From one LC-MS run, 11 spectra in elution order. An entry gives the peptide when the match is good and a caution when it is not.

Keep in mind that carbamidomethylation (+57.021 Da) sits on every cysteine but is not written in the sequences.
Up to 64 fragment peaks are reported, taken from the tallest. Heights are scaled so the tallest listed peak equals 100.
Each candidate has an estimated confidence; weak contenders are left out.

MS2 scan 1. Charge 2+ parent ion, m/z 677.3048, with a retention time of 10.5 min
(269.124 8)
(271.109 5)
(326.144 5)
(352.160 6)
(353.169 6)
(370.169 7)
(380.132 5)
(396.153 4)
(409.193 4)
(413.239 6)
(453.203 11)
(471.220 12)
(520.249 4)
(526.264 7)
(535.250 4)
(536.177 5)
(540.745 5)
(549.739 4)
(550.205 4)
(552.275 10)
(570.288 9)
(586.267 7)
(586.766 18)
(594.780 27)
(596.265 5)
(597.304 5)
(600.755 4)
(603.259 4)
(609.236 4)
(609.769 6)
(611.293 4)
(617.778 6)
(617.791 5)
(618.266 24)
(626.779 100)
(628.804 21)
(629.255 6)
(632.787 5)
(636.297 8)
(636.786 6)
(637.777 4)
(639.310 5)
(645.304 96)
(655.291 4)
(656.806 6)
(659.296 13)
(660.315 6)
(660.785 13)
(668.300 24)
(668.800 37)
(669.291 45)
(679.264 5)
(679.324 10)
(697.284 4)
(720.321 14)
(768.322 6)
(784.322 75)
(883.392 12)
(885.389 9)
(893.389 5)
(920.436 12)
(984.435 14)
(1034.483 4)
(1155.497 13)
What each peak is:
y_6	697.284
y_7	784.322
y_8	883.392
y_9	984.435
y_10^2+	549.739
y_11	1155.497
y_12^2+	626.779
b_4	370.169
b_5	471.220
b_6	570.288
y_7-CH4SO	720.321
y_9-CH4SO	920.436
y_10-CH4SO	1034.483
y_10-H2O^2+	540.745
y_12-CH4SO^2+	594.780
y_12-H2O^2+	617.778
y_12-NH3^2+	618.266
b_4-H2O	352.160
b_5-H2O	453.203
b_6-H2O	552.275
b_7-H2O	639.310
p-CH4SO^2+	645.304
p-H2O^2+	668.300
p-NH3^2+	668.800
int(PGN)	269.124
ID: TPGNTVSNM(+15.99)SSSR
Posterior probability: 0.99
Mods: oxidation on M9; Calculated monoisotopic mass: 1352.5990 Da; Precursor error: -2.9 ppm; Order taken from the database: N8-R13

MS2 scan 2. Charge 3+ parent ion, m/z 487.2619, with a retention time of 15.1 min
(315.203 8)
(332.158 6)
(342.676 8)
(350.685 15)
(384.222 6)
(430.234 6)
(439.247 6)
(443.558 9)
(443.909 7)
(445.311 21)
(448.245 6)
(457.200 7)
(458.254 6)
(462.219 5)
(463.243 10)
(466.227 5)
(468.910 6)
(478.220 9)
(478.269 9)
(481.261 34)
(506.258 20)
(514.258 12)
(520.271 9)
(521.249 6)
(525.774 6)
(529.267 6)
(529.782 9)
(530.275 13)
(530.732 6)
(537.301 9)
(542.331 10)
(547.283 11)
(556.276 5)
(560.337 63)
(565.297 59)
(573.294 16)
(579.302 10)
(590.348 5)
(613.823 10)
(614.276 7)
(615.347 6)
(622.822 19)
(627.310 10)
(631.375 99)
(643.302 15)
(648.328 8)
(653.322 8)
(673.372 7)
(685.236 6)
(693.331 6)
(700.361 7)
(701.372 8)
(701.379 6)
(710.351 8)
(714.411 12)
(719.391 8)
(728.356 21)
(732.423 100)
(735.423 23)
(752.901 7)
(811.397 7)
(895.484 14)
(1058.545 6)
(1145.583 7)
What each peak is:
y_4	445.311
y_5	560.337
y_6	631.375
y_7	732.423
y_8	895.484
y_8^2+	448.245
y_9	1058.545
y_9^2+	529.782
y_10	1145.583
y_10^2+	573.294
y_11^2+	622.822
y_12^3+	458.254
b_3	315.203
b_5	565.297
b_6	728.356
y_5-H2O	542.331
y_7-H2O	714.411
y_8-H2O^2+	439.247
y_11-H2O^2+	613.823
b_4-H2O	384.222
b_5-H2O	547.283
b_6-H2O	710.351
b_7-H2O	811.397
b_12-H2O^2+	648.328
a_5	537.301
a_6	700.361
p-H2O^3+	481.261
ID: SKVSYYTADGLKK
Posterior probability: 0.99
Mods: none; Calculated monoisotopic mass: 1458.7718 Da; Precursor error: -5.5 ppm; Order taken from the database: G10-K13

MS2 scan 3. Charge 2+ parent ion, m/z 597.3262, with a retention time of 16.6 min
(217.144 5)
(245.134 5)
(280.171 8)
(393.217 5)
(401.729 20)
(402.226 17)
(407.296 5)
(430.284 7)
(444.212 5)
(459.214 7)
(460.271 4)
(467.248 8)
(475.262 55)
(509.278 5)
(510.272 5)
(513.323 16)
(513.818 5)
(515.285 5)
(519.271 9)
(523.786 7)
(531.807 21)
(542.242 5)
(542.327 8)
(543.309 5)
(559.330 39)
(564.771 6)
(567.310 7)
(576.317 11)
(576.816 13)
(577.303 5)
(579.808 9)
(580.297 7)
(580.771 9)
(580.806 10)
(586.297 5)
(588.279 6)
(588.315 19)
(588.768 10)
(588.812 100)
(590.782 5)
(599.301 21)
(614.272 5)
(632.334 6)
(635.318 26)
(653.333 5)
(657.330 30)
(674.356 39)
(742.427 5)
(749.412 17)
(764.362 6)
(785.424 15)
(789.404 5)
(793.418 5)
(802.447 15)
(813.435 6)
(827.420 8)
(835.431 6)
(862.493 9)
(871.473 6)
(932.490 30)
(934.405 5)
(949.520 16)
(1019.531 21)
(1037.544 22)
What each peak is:
y_3	430.284
y_4	559.330
y_4^2+	280.171
y_5	674.356
y_6	802.447
y_6^2+	401.729
y_7	949.520
y_7^2+	475.262
y_8^2+	531.807
b_2	245.134
b_5	635.318
b_6	764.362
b_8	1019.531
b_8^2+	510.272
y_5-NH3	657.330
y_6-NH3	785.424
y_6-NH3^2+	393.217
y_7-NH3	932.490
p-H2O^2+	588.315
p-NH3^2+	588.812
ID: MLFKDEVRR
Posterior probability: 0.99
Mods: none; Calculated monoisotopic mass: 1192.6387 Da; Precursor error: -0.7 ppm; Order taken from the database: V7-R8

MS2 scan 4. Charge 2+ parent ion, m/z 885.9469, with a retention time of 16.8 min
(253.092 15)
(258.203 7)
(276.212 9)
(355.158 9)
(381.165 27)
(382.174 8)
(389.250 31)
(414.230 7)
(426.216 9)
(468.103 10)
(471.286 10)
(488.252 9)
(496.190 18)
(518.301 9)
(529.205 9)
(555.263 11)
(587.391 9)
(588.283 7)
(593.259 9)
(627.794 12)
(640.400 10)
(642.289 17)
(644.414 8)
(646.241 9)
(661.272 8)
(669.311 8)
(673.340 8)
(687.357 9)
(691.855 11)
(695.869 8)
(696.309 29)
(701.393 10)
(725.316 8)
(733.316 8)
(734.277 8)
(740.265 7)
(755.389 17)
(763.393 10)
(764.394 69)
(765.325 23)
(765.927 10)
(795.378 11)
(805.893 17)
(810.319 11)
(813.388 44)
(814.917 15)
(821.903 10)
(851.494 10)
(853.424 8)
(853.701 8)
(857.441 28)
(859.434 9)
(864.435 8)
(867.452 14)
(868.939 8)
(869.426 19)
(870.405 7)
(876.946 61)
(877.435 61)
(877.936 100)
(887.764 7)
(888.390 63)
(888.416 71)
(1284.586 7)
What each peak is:
y_3	389.250
y_5	587.391
y_7	851.494
y_12^2+	695.869
y_13^2+	764.394
y_14^2+	857.441
b_3	381.165
b_4	496.190
b_6	696.309
b_11^2+	642.289
y_4-NH3	471.286
y_12-NH3^2+	687.357
y_13-H2O^2+	755.389
b_7-H2O	765.325
p-H2O^2+	876.946
p-NH3^2+	877.435
p-NH3^2+ isotope	877.936
ID: GWHDSISHTYVVNKK
Posterior probability: 0.70
Alternatives: GWHDSLSHTYVVNKK 0.30
Leucine and isoleucine cannot be told apart here.

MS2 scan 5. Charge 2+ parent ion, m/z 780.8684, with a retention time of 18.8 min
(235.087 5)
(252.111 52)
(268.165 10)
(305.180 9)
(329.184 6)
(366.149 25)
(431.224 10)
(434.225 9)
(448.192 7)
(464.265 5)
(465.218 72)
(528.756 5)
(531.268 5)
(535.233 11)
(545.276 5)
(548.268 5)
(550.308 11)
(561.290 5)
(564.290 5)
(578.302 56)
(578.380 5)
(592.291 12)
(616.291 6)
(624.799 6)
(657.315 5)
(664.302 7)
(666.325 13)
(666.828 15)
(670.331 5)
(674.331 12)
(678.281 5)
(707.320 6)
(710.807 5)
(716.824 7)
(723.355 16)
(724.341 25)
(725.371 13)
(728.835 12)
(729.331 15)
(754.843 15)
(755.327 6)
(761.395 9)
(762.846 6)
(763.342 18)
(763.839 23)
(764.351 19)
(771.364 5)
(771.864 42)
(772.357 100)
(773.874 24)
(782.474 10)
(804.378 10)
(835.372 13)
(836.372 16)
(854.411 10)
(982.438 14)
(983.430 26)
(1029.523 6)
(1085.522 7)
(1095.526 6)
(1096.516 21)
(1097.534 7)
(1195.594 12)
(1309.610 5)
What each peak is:
y_3	305.180
y_4	434.225
y_6	592.291
y_8	835.372
y_9	982.438
y_10	1095.526
y_10^2+	548.268
y_13^2+	723.355
b_2	252.111
b_3	366.149
b_4	465.218
b_5	578.302
b_6	725.371
b_7	854.411
b_13^2+	707.320
b_4-NH3	448.192
a_5	550.308
p-H2O^2+	771.364
p-NH3^2+	771.864
y_8 isotope	836.372
ID: NHNVIFENSAEASK isolated at M+1
Posterior probability: 0.90
Mods: none; Calculated monoisotopic mass: 1558.7376 Da; Order taken from the database: S9-A10, A12-S13

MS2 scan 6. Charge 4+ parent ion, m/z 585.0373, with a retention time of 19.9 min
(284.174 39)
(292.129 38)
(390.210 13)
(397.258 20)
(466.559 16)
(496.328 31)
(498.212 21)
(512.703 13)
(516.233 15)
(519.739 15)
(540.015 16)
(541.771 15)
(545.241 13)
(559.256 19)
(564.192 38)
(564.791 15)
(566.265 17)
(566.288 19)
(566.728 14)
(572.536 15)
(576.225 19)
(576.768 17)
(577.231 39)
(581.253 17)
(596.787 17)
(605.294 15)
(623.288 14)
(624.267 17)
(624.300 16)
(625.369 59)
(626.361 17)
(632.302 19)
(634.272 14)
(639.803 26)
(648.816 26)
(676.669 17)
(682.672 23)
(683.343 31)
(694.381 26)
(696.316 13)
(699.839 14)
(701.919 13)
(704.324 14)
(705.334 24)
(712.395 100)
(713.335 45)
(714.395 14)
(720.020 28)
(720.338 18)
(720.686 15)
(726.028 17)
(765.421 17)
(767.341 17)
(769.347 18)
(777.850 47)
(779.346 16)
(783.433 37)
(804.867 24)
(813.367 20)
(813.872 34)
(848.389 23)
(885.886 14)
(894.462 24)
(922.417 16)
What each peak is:
y_2	284.174
y_3	397.258
y_4	496.328
y_5	625.369
y_6	712.395
y_7	783.433
y_10^2+	564.791
y_18^3+	682.672
b_2	292.129
b_10^2+	605.294
b_11^2+	648.816
b_12^2+	713.335
b_13^2+	777.850
b_14^2+	813.367
y_6-H2O	694.381
y_7-H2O	765.421
y_8-H2O	894.462
b_10-NH3^2+	596.787
b_11-H2O^2+	639.803
b_12-H2O^2+	704.324
b_13-NH3^2+	769.347
b_14-NH3^2+	804.867
b_15-NH3^2+	848.389
b_14^2+ isotope	813.872
ID: YQDVKKEGFNSEEASEVIHK
Posterior probability: 0.99
Mods: none; Calculated monoisotopic mass: 2336.1285 Da; Precursor error: -3.6 ppm; Order taken from the database: Y1-Q2, D3-N10, H19-K20

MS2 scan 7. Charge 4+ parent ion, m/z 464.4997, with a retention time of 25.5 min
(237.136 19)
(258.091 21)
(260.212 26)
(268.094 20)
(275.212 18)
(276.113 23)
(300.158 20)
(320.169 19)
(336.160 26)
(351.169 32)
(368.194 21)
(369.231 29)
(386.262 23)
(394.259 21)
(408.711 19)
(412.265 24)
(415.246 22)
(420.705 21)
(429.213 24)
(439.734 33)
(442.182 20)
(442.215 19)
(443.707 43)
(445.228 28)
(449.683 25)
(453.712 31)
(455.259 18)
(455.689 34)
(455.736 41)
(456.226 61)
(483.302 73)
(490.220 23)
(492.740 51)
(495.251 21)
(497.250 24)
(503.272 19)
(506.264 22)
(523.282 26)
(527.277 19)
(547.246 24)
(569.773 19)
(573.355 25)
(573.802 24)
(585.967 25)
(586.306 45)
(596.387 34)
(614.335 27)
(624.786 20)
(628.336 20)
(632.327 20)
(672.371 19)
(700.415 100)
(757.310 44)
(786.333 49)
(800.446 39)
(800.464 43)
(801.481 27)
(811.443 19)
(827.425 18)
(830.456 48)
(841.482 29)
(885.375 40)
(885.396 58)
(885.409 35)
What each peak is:
y_2	275.212
y_3	412.265
y_4	483.302
y_5	596.387
y_7	800.464
y_15^3+	585.967
y_15^4+	439.734
b_7	885.409
b_8^2+	492.740
y_15^3+ isotope	586.306
ID: VKEHFEDVAGFLAHKK
Posterior probability: 0.99
Mods: none; Calculated monoisotopic mass: 1853.9788 Da; Precursor error: -4.9 ppm; Order taken from the database: K2-D7, G10-F11

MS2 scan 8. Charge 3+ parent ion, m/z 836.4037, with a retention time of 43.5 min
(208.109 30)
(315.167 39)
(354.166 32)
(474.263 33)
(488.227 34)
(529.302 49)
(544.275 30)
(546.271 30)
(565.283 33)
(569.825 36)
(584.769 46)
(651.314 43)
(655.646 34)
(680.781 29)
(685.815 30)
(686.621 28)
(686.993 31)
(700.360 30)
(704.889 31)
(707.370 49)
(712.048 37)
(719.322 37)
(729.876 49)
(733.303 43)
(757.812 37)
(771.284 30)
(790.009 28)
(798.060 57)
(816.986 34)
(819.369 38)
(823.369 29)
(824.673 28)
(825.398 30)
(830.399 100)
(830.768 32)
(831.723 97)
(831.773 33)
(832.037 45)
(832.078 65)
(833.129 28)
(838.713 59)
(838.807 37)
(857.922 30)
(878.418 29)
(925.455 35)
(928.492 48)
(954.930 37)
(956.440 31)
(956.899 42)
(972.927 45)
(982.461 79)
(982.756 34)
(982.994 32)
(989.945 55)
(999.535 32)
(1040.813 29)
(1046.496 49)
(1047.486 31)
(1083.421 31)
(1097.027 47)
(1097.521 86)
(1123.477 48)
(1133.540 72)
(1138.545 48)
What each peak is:
y_4	544.275
y_16^2+	989.945
y_17^2+	1046.496
y_18^2+	1097.027
y_20^3+	798.060
b_3	315.167
b_5	529.302
b_13^2+	729.876
b_17^2+	982.461
b_18-NH3^2+	1047.486
p-H2O^3+	830.399
y_18^2+ isotope	1097.521
ID: DKATLAMVELEKEFENDFYSK
Posterior probability: 0.90
Mods: none; Calculated monoisotopic mass: 2506.1938 Da; Precursor error: -1.8 ppm; Order taken from the database: K2-A3, A6-E13, F14-D17, F18-K21

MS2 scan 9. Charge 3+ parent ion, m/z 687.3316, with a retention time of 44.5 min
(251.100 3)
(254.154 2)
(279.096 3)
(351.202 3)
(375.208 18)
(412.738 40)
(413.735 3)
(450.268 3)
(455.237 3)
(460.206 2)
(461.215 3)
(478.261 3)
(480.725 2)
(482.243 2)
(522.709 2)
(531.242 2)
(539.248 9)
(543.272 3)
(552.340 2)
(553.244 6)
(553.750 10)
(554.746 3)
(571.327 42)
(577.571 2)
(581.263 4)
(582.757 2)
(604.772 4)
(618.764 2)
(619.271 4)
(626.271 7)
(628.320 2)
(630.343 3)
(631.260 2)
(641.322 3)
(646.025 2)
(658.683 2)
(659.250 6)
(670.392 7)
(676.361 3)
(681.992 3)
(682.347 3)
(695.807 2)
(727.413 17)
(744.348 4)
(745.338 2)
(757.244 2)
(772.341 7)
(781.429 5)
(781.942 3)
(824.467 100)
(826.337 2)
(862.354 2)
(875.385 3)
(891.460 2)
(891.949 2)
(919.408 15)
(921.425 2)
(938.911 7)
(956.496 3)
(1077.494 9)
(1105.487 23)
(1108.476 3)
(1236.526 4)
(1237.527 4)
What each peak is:
y_3	375.208
y_5	571.327
y_6	670.392
y_7	727.413
y_8	824.467
y_8^2+	412.738
y_9^2+	478.261
y_15^2+	891.460
b_2	279.096
b_5	659.250
b_6	772.341
b_7	919.408
b_7^2+	460.206
b_8	1105.487
b_8^2+	553.244
b_9	1236.526
b_9^2+	618.764
b_11^2+	695.807
b_12^2+	745.338
a_2	251.100
a_5	631.260
a_6	744.348
a_8	1077.494
int(PGVP)	351.202
int(PGVPV)	450.268
int(GHIF)	455.237
b_9 isotope	1237.527
ID: DYWGHIFWMPGVPVPMK
Posterior probability: 0.99
Mods: none; Calculated monoisotopic mass: 2058.9848 Da; Precursor error: -5.8 ppm; Order taken from the database: D1-Y2, W3-H5, P13-V14, P15-K17

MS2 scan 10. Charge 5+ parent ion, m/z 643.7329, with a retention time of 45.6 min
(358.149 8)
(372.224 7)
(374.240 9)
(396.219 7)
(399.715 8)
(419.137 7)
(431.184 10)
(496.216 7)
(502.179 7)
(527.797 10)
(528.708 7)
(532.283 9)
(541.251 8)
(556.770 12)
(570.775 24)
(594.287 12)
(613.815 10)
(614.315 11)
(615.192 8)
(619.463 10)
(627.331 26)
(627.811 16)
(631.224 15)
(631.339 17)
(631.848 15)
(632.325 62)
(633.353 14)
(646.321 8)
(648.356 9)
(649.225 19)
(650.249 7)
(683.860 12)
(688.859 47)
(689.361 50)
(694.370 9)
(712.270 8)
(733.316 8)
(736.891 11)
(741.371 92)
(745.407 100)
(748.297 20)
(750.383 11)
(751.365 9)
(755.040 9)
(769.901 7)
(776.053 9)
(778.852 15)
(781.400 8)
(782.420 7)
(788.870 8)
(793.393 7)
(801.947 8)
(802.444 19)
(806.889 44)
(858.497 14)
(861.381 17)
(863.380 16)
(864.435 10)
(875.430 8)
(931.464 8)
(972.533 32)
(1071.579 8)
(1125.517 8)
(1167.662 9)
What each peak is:
y_6	694.370
y_7^2+	396.219
y_11^2+	631.339
y_12^2+	688.859
y_13^2+	745.407
y_14^2+	801.947
b_4	532.283
b_7	875.430
b_9^2+	570.775
b_11^2+	683.860
b_12^2+	741.371
b_13^2+	806.889
y_13-NH3^2+	736.891
y_17-H2O^2+	972.533
y_12^2+ isotope	689.361
ID: FRLDEVDHQILDMLIDNTRVPFTDIAK
Posterior probability: 0.90
Mods: none; Calculated monoisotopic mass: 3213.6492 Da; Precursor error: -6.6 ppm; Order taken from the database: F1-D4, E5-D7, H8-Q9, N17-V20, F22-K27
Probably co-isolated: SDTDTEVLVNLIEEVQK (3+, m/z 644.66): y_3 374.240, b_4 419.137, y_5 632.325, b_6 649.225, b_7 748.297, y_7 858.497, b_8 861.381

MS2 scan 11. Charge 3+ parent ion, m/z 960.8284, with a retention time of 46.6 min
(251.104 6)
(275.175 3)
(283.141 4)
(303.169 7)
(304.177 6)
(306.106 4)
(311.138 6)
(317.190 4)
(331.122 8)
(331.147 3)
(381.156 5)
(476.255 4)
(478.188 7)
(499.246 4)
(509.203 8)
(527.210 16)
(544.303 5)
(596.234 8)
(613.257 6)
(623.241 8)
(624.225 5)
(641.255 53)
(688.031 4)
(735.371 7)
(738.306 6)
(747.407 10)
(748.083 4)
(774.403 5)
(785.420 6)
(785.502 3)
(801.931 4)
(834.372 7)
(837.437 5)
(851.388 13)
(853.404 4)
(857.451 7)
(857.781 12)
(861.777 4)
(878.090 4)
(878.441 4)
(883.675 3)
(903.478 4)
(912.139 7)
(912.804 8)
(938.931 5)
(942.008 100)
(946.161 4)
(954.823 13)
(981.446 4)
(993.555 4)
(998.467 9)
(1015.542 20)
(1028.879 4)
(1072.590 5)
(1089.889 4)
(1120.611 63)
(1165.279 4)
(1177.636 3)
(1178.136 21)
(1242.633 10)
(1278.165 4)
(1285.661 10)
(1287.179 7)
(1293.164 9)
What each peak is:
y_9^2+	544.303
y_17^2+	942.008
y_18^2+	1015.542
y_20^2+	1120.611
y_21^2+	1177.636
y_23^2+	1285.661
y_23^3+	857.451
b_2	311.138
b_4	527.210
b_5	641.255
b_6	738.306
b_7	851.388
b_8	998.467
b_4-H2O	509.203
b_5-H2O	623.241
b_5-NH3	624.225
b_7-NH3	834.372
a_2	283.141
a_5	613.257
p-H2O^3+	954.823
int(YS)	251.104
int(SEN)	331.122
y_23^3+ isotope	857.781
ID: FYSENPLFPIANTIADINIDMIGRR
Posterior probability: 0.90
Mods: none; Calculated monoisotopic mass: 2879.4640 Da; Precursor error: -0.2 ppm; Order taken from the database: F1-Y2, S3-E4, P9-D16, I17-R25

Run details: Species sampled: Flavobacterium sp. F52. Sample conditions: strain: DSM2064 (UW101); material: whole cells; medium: minimal A medium with glucose. The proteins underwent trypsin digestion. The peptides were measured on Orbitrap Fusion.